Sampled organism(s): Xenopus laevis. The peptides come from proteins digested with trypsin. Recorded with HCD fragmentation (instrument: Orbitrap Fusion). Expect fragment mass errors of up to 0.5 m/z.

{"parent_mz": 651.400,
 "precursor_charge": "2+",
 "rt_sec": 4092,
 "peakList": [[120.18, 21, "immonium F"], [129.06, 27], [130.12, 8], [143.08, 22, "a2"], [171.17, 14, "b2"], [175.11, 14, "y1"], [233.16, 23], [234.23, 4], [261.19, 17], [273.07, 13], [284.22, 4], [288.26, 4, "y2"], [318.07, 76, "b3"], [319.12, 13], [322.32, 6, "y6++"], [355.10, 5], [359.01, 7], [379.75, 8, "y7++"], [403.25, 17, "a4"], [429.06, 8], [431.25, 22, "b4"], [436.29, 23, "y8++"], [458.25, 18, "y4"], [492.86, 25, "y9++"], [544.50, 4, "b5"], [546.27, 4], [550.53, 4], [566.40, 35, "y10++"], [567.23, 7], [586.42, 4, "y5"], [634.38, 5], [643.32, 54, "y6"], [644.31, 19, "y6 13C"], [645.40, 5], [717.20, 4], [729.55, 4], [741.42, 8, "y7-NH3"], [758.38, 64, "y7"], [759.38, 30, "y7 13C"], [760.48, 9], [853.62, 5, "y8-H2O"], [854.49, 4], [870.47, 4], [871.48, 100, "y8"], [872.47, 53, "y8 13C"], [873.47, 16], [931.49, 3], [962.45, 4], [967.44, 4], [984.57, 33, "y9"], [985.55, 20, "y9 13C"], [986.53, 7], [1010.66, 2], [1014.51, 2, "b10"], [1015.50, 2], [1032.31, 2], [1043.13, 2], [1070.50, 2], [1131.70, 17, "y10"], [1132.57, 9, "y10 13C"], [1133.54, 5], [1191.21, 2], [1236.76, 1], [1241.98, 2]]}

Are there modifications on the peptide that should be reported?
Modifications to report: none.

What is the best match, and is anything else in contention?
GLFIIDGKGILR 0.99

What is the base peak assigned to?
The signal at m/z 871.48 is annotated y8: the last 8 residues (IDGKGILR), charge 1+.

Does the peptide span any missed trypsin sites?
1 missed, following K8.

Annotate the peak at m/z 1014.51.
The m/z 1014.51 peak is b10, meaning the first 10 residues (GLFIIDGKGI), charge 1+.

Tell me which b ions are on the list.
b2, b3, b4, b5 and b10.